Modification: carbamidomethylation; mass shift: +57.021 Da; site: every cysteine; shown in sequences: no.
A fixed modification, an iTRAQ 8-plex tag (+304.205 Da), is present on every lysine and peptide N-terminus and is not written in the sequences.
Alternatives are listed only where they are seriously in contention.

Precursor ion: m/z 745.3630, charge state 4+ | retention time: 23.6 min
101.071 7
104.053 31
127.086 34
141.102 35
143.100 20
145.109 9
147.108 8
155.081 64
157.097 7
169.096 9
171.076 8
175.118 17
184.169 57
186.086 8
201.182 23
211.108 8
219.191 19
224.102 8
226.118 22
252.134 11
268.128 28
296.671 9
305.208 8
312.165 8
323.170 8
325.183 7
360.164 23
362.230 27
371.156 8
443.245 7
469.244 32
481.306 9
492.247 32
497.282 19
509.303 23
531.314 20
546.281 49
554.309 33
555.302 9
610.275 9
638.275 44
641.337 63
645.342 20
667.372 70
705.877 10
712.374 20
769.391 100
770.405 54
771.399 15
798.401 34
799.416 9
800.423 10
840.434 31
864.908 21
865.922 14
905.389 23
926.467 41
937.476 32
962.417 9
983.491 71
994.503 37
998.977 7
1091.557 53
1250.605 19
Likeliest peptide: GFTGMQGPP(+15.99)GPP(+15.99)GPSGEPGPAGASGPAGPR
Certainty: low
Lower-ranked matches: nothing close
Neutral mass: 2977.423 Da
Peak identities:
  101.071 imm Q
  104.053 imm M
  127.086 internal-GP-CO
  141.102 internal-PA-CO
  155.081 internal-GP
  169.096 internal-PA
  171.076 internal-P(+15.99)G
  175.118 y(1)
  186.086 internal-QG
  211.108 internal-PP(+15.99)
  226.118 internal-GPA
  252.134 internal-PGP
  268.128 internal-GPP(+15.99)
  312.165 y(3)-NH3
  323.170 internal-PGPA
  362.230 b(1)
  371.156 internal-PSGE
  469.244 y(11)^2+
  481.306 a(2)
  497.282 y(5)
  509.303 b(2)
  546.281 y(13)^2+
  554.309 y(6)
  641.337 y(7)
  667.372 b(4)
  712.374 y(8)
  769.391 y(9)
  798.401 b(5)
  840.434 y(10)
  864.908 y(20)^2+
  926.467 b(6)
  937.476 y(11)
  983.491 b(7)
  994.503 y(12)
  1091.557 y(13)
  1250.605 b(10)

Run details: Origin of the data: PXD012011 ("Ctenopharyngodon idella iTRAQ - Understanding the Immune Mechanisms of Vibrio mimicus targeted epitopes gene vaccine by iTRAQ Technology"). Source species: Ctenopharyngodon idella. Protease used: trypsin. Source instrument: Q Exactive.